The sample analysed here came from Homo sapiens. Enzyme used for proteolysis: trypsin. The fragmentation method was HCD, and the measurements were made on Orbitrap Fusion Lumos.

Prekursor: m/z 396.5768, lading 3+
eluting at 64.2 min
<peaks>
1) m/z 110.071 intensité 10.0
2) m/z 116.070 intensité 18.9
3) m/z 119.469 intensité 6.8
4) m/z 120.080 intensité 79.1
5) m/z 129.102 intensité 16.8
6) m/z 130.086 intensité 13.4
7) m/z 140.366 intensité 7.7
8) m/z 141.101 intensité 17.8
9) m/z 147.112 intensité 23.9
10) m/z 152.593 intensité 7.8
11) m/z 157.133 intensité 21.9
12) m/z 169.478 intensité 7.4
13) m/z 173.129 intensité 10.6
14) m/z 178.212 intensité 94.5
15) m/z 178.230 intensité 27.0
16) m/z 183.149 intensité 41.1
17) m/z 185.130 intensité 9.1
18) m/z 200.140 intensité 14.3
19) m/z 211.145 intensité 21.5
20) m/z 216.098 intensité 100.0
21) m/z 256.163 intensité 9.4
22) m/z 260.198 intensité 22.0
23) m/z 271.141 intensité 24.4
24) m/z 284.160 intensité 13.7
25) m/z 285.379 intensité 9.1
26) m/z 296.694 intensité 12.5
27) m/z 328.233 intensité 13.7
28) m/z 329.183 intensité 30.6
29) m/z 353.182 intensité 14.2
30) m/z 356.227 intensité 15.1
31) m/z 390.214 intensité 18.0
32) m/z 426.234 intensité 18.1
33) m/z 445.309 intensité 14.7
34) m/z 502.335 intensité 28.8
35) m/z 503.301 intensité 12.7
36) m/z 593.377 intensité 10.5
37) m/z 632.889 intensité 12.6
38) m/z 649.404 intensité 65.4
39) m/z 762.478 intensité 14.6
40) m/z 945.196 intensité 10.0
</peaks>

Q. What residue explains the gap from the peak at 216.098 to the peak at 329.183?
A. A gap of 113.085 fits leucine or isoleucine (L/I), residue mass 113.084.

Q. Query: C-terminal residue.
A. K, that is, lysine.

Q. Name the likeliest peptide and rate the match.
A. TNLPIFK(+114.04)LK
Estimated confidence: 99%

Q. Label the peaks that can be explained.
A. 147.112 is y_1, 260.198 is y_2, 502.335 is y_3, 649.404 is y_4, 762.478 is y_5, 216.098 is b_2, 329.183 is b_3, 426.234 is b_4, 129.102 is y_1-H2O, 130.086 is y_1-NH3, 183.149 is internal LP-CO, 211.145 is internal LP, 328.233 is internal K(+114.04)L-CO, 356.227 is internal K(+114.04)L, 390.214 is internal FK(+114.04), 503.301 is internal IFK(+114.04), 120.080 is immonium F

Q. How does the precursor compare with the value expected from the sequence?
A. Error in ppm: +1.0 (calculated m/z 396.5764).